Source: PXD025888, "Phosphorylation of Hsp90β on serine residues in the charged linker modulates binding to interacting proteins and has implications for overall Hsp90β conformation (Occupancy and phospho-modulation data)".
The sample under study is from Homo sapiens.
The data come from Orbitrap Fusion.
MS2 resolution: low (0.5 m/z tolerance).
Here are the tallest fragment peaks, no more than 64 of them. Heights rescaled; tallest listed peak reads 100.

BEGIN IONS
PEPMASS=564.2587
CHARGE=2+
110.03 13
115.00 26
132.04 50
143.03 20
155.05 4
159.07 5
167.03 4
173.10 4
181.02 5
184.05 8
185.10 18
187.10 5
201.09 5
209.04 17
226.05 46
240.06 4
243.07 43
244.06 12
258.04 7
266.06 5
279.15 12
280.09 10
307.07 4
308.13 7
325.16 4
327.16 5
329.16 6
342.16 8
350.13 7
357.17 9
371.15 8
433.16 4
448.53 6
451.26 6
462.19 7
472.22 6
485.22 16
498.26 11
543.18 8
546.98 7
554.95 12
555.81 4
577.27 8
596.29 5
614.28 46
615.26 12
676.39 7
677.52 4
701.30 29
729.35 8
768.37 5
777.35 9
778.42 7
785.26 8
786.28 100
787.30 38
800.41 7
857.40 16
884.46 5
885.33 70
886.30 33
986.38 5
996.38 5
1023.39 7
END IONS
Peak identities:
- y1 +R[Label:13C(6)15N(4)], 185.10
- y2 +W, 371.15
- y3 +N, 485.22
- y4 +E, 614.28
- y6 +GD, 786.28
- y7 +V, 885.33
- b2 +NQ, 243.07
- b3 +V, 342.16
- y1-H2O, 167.03
- y4-H2O, 596.29
- y6-H2O, 768.37
- y8-NH3, 996.38
- y8-H2O 2+, 498.26
- b2-NH3, 226.05
- b3-NH3, 325.16
- immonium W, 159.07
- y4 isotope, 615.26
- y6 isotope, 787.30
- y7 isotope, 886.30
Peptide: NQVGDENWR[Label:13C(6)15N(4)]
How sure: 99%
PTMs: a heavy SILAC label on R9; Calculated monoisotopic mass: 1126.5031 Da; Mass error: -0.2 ppm; Source protein: Transportin-1 (TNPO1, Q92973); Protein positions: 870-878; Organism: Homo sapiens; Measured neutral mass: 1126.503 Da; Residues the ladder does not order: N1-Q2, G4-D5